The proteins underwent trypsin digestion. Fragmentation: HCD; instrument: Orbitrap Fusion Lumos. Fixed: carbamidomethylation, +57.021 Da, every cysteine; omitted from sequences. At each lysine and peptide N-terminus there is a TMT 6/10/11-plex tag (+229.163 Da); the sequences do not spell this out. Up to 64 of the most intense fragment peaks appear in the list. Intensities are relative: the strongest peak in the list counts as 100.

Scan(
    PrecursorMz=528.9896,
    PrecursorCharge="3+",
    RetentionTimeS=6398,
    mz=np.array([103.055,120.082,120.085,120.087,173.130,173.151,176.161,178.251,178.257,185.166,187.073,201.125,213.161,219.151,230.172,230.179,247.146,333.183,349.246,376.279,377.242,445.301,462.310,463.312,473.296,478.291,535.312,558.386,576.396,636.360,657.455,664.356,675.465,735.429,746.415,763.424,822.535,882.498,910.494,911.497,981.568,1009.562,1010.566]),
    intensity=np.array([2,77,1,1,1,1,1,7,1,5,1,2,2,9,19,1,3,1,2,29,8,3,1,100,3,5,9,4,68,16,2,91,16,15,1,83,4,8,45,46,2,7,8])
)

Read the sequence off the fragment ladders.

The precursor, m/z 528.9896 with charge state 3+, has neutral mass 1583.947 Da.

y series | from C-terminus | start H2O + H+ (19.018):
y1 376.279: +357.261 = K(+229.16)
y2 463.312: +87.033 = S
y3 576.396: +113.084 = L/I
y4 675.465: +99.069 = V
y5 822.535: +147.070 = F
From the last y ion to the intact peptide (MH+): 762.42 = an unassigned stretch

Reading from the N-terminal end, the b series starts at a proton (1.007):
b1 377.242: +376.235 = F with the terminal +229.16
b2 478.291: +101.049 = T
b3 535.312: +57.021 = G
b4 664.356: +129.044 = E
b5 763.424: +99.068 = V
b6 910.494: +147.070 = F
b7 1009.562: +99.068 = V
Subtract the last b ion from the whole peptide (MH+, less water): 557.38 = an unassigned stretch

The peptide in the match is FTGEVFVLSK, at 1583.933 Da by calculation. These steps cannot tell L from I.

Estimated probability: 99%
Ions assigned: [(463.312, "y2"), (664.356, "b4"), (763.424, "b5"), (120.082, "imm. F"), (576.396, "y3"), (911.497, "b6 isotope"), (910.494, "b6"), (376.279, "y1"), (230.172, "whole tag"), (636.360, "a4"), (675.465, "y4"), (735.429, "a5"), (219.151, "int. VF-CO"), (535.312, "b3"), (882.498, "a6"), (377.242, "b1"), (1010.566, "b7 isotope"), (1009.562, "b7"), (185.166, "int. VL-CO"), (478.291, "b2"), (558.386, "y3-H2O"), (822.535, "y5"), (247.146, "int. VF"), (445.301, "y2-H2O"), (349.246, "a1"), (981.568, "a7"), (213.161, "int. VL"), (657.455, "y4-H2O"), (201.125, "int. LS"), (187.073, "int. GE"), (173.130, "int. LS-CO")]